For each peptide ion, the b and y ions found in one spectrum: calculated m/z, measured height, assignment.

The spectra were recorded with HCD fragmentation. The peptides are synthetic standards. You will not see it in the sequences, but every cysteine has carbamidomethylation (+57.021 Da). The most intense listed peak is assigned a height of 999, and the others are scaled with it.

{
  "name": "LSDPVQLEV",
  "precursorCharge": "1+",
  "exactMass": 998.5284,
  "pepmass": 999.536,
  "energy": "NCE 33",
  "MZ": [201.123,247.129,316.150,360.213,413.203,512.271,640.330,684.393,753.414,882.457],
  "abundance": [60,130,649,130,719,829,999,370,470,140],
  "ion": ["b2","y2","b3","y3","b4","b5","b6","y6","b7","b8"]
}

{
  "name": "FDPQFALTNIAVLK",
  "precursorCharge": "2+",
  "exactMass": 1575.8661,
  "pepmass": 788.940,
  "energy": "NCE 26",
  "MZ": [147.113,260.197,263.103,359.265,430.302,488.214,635.282,657.429,657.893,706.320,715.406,758.477,819.404,871.561,942.598,1089.667,1217.725,1314.778],
  "abundance": [10,40,20,20,20,40,60,20,999,40,20,60,20,70,110,100,10,10],
  "ion": ["y1","y2","b2","y3","y4","b4","b5","y6","y12^2+","b6","y13^2+","y7","b7","y8","y9","y10","y11","y12"]
}

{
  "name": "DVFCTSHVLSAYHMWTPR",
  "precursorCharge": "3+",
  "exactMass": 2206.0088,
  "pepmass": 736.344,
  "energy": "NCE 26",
  "MZ": [215.103,362.171,373.219,414.203,559.299,631.311,680.845,690.339,749.375,759.346,792.891,824.866,827.398,843.414,923.430,996.964,1380.625],
  "abundance": [571,143,143,285,571,285,285,714,285,428,428,143,428,856,999,999,285],
  "ion": ["b2","b3","y3","y6^2+","y4","y10^2+","y11^2+","y5","y12^2+","b13^2+","y13^2+","b14^2+","y6","y14^2+","y15^2+","y16^2+","b12"]
}

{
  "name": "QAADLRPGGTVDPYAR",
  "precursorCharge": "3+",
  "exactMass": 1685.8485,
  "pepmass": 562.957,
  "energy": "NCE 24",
  "MZ": [136.074,175.119,200.103,246.156,253.640,271.140,311.153,360.687,386.167,409.219,506.272,516.759,591.299,594.810,621.299,651.352,708.865,720.367,721.357,744.384,756.876,779.902,821.415,878.437,935.458,1032.511],
  "abundance": [20,30,120,20,250,40,140,40,20,50,999,150,40,290,509,609,350,90,30,769,10,190,20,20,20,40],
  "ion": ["immonium Y","y1","b2","y2","y4^2+","b3","y5^2+","y6^2+","b4","y3","y4","y10^2+","b12^2+","y11^2+","y5","y12^2+","y13^2+","y6","b14^2+","y14^2+","b15^2+","y15^2+","y7","y8","y9","y10"]
}

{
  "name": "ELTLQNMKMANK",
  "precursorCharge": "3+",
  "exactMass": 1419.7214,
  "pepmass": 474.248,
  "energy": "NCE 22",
  "MZ": [147.113,243.134,296.168,361.688,418.710,463.233,482.739,539.281,580.794,589.805,591.328,646.347,722.369,836.412],
  "abundance": [20,70,20,30,210,50,809,579,20,999,20,40,10,30],
  "ion": ["y1","b2","y5^2+","y6^2+","y7^2+","y4","y8^2+","y9^2+","b10^2+","y10^2+","y5","y11^2+","y6","y7"]
}

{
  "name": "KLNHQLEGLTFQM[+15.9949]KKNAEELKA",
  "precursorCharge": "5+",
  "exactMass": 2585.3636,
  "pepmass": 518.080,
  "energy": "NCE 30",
  "MZ": [165.101,218.150,242.186,247.148,311.177,330.682,331.234,356.229,367.719,432.240,435.899,451.751,460.277,460.751,484.922,493.288,515.798,517.293,518.605,519.601,556.299,567.817,575.306,589.319,618.321,621.347,641.351,653.345,656.015,660.356,705.380,726.879,734.431,774.399,777.403,778.898,833.945,862.456,863.473,902.494,920.495,1033.579],
  "abundance": [67,766,333,366,866,33,500,67,500,466,100,167,400,832,200,999,266,966,333,67,167,933,400,966,400,666,167,366,200,200,67,533,100,167,566,133,67,233,200,67,100,100],
  "ion": ["b4^3+","y2","b2","b4^2+","b5^2+","y6^2+","y3","b3","b6^2+","b7^2+","y11^3+","y8^2+","y4","b8^2+","y12^3+","b4","y9^2+","b9^2+","y13^3+","b13^3+","y14^3+","b10^2+","y15^3+","y5","y16^3+","b5","b11^2+","y11^2+","y17^3+","y6","b12^2+","y12^2+","b6","y7","y13^2+","b13^2+","y14^2+","y15^2+","b7","y8","b8","b9"]
}

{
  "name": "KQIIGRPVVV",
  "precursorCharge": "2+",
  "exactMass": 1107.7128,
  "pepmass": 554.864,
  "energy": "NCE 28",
  "MZ": [118.086,217.155,257.161,370.245,413.276,446.790,483.329,490.816,496.324,540.350,569.377,626.398,696.452,739.482,852.567,892.573,980.625,991.641],
  "abundance": [40,60,130,220,40,130,100,80,460,10,20,370,60,569,999,30,659,40],
  "ion": ["y1","y2","b2","b3","y4","b8^2+","b4","y9^2+","b9^2+","b5","y5","y6","b6","y7","y8","b8","y9","b9"]
}

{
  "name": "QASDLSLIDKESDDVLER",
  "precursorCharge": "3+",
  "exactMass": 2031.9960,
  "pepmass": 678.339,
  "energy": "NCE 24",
  "MZ": [175.119,200.103,417.246,516.314,545.772,603.286,631.341,659.828,716.370,746.368,759.886,816.428,833.400,873.941,917.457,952.976,962.443],
  "abundance": [40,120,120,80,160,280,160,440,400,120,999,280,200,120,599,160,120],
  "ion": ["y1","b2","y3","y4","y9^2+","y10^2+","y5","y11^2+","y12^2+","y6","y13^2+","y14^2+","y7","y15^2+","y16^2+","y17^2+","y8"]
}

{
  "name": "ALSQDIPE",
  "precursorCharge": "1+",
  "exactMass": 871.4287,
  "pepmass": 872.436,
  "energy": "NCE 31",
  "MZ": [185.128,245.113,272.160,358.197,400.219,515.246,628.330],
  "abundance": [230,659,130,60,80,999,170],
  "ion": ["b2","y2","b3","y3","b4","b5","b6"]
}

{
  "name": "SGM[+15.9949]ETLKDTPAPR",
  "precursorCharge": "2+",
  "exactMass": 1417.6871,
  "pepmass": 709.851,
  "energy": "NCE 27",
  "MZ": [272.172,421.139,440.262,522.186,541.309,635.271,637.824,656.336,784.431,878.392,897.515,979.440,998.563],
  "abundance": [70,110,300,100,999,150,100,400,340,759,260,160,230],
  "ion": ["y2","b4","y4","b5","y5","b6","y11^2+","y6","y7","b8","y8","b9","y9"]
}

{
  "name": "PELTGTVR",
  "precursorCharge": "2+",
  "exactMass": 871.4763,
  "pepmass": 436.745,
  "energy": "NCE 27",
  "MZ": [175.119,227.103,340.187,375.235,432.257,441.234,533.304,646.388,775.431],
  "abundance": [50,599,120,20,180,20,490,999,569],
  "ion": ["y1","b2","b3","y3","y4","b4","y5","y6","y7"]
}

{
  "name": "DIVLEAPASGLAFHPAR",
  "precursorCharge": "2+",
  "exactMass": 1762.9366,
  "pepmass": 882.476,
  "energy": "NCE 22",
  "MZ": [175.119,229.118,328.187,343.209,441.271,480.268,562.304,570.313,597.823,627.336,641.350,662.344,698.373,718.886,738.403,768.420,809.440,811.457,824.962,868.479,896.472,953.494,955.511,1026.548,1066.578,1123.601,1194.638,1284.683,1323.680,1421.742,1436.765],
  "abundance": [40,150,450,340,230,160,140,380,170,50,490,120,90,260,10,230,20,30,50,120,30,20,60,40,30,999,280,20,120,60,30],
  "ion": ["y1","b2","b3","y3","b4","y4","y11^2+","b5","y12^2+","y5","b6","y13^2+","y6","y14^2+","b7","y15^2+","b8","y7","y16^2+","y8","b9","b10","y9","y10","b11","y11","y12","b13","y13","b14","y14"]
}

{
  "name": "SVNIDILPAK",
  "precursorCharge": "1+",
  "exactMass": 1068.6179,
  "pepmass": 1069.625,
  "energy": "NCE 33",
  "MZ": [147.113,187.108,218.150,301.151,315.203,414.235,428.287,529.262,541.371,642.346,656.398,755.430,769.482,883.525],
  "abundance": [100,80,90,390,999,220,420,769,110,380,80,100,20,30],
  "ion": ["y1","b2","y2","b3","y3","b4","y4","b5","y5","b6","y6","b7","y7","y8"]
}

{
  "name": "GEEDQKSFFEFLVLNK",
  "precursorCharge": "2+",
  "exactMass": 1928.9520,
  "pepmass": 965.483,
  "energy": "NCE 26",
  "MZ": [147.113,187.071,261.156,316.114,374.240,431.141,473.308,559.199,586.392,599.257,672.791,686.387,687.294,729.333,733.461,750.417,774.326,778.867,807.930,835.409,862.503,872.451,892.430,921.395,936.973,1009.572,1068.463,1156.640,1197.506,1243.672,1344.574,1371.767,1457.658,1556.727,1669.811],
  "abundance": [150,140,779,70,999,190,430,350,200,100,260,80,210,370,250,400,260,220,270,70,210,490,70,180,30,280,170,270,210,809,160,240,210,270,130],
  "ion": ["y1","b2","y2","b3","y3","b4","y4","b5","y5","b10^2+","b11^2+","y11^2+","b6","b12^2+","y6","y12^2+","b7","b13^2+","y13^2+","b14^2+","y7","y14^2+","b15^2+","b8","y15^2+","y8","b9","y9","b10","y10","b11","y11","b12","b13","b14"]
}